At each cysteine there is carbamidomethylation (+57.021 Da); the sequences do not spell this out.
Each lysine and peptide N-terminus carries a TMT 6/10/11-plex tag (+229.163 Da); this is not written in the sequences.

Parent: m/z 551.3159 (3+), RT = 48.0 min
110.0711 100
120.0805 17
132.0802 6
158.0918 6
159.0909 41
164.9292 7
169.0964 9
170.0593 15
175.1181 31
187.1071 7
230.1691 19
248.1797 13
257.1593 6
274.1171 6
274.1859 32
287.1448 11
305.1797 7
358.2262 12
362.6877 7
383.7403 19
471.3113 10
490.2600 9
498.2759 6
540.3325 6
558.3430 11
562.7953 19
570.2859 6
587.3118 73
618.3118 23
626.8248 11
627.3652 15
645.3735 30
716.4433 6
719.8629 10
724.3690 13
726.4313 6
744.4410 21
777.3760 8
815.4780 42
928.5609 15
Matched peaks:
- 110.0711: immonium H
- 158.0918: y1-NH3
- 169.0964: SV-H2O internal
- 175.1181: y1
- 187.1071: SV internal
- 230.1691: tag ion
- 257.1593: y2-NH3
- 274.1859: y2
- 358.2262: b2
- 362.6877: y6++
- 471.3113: b3
- 490.2600: y4
- 540.3325: b4-H2O
- 558.3430: b4
- 570.2859: y5-NH3
- 587.3118: y5
- 627.3652: b5-H2O
- 645.3735: b5
- 716.4433: a6
- 724.3690: y6
- 726.4313: b6-H2O
- 744.4410: b6
- 815.4780: b7
- 928.5609: b8
Peptide call: GAISSVALHPSEVR
Probability: 0.99
Lower-ranked matches: nothing close
Modified residues: only the fixed ones
Calculated mass: 1650.9256 Da
Mass error: +0.2 ppm
Explained intensity: 69%
Cleavages seen: 11 of 13
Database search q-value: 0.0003
Observed mass: 1650.926 Da

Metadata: This one is from Mus musculus. The sample: material: CD4+ T cell blasts; extract: streptavidin affinity purification; mixed: p110δ-AviTag vs control pull-down, unstimulated vs TCR-stimulated. enzyme=trypsin. Measured on Q Exactive Plus (HCD).